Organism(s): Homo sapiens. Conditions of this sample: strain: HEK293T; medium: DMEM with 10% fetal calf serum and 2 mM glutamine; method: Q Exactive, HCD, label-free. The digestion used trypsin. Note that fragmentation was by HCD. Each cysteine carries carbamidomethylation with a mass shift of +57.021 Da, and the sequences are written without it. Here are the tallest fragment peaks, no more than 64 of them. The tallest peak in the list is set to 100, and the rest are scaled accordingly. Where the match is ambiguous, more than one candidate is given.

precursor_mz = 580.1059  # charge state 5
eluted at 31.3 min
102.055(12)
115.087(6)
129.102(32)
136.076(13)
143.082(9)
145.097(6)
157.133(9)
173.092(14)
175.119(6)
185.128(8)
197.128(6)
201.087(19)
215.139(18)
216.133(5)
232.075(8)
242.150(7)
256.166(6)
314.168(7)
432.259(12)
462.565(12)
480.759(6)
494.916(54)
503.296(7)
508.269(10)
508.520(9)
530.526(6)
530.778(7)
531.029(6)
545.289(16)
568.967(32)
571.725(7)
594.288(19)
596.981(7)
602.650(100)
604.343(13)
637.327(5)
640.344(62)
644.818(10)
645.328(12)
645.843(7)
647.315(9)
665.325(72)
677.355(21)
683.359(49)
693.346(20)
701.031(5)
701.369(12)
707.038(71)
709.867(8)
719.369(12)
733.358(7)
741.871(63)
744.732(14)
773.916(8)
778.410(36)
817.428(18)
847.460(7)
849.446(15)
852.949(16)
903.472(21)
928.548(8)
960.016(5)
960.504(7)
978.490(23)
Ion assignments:
102.055 → E immonium
136.076 → Y immonium
145.097 → internal TA-CO
157.133 → internal AL-CO
173.092 → internal TA
175.119 → y1
185.128 → internal AL
197.128 → internal IT-H2O
201.087 → internal AE
215.139 → internal IT
216.133 → internal SK
242.150 → internal GAL
256.166 → internal ALA
314.168 → internal LAE
432.259 → y4
503.296 → y5
545.289 → y15+++
568.967 → y16+++
594.288 → b6
602.650 → y17+++
604.343 → y6
637.327 → a7
640.344 → y18+++
647.315 → b7-H2O
665.325 → b7
683.359 → y19+++
707.038 → y20+++
709.867 → y13++
719.369 → y7
744.732 → y21+++
773.916 → y14++
778.410 → b8
817.428 → y15++
847.460 → y8
849.446 → b9
852.949 → y16++
903.472 → y17++
960.016 → y18++
978.490 → b10
Top hit: KTGSYGALAEITASKEGQKEKDTAGVTR (high, 99%)
Modifications: none
Chemical formula: C122H206N36O45
Calculated mass: 2895.4938 Da
Explained intensity: 69%
Organism: Homo sapiens
Order not shown by the fragments: K1-G6, E16-E20, G25-T27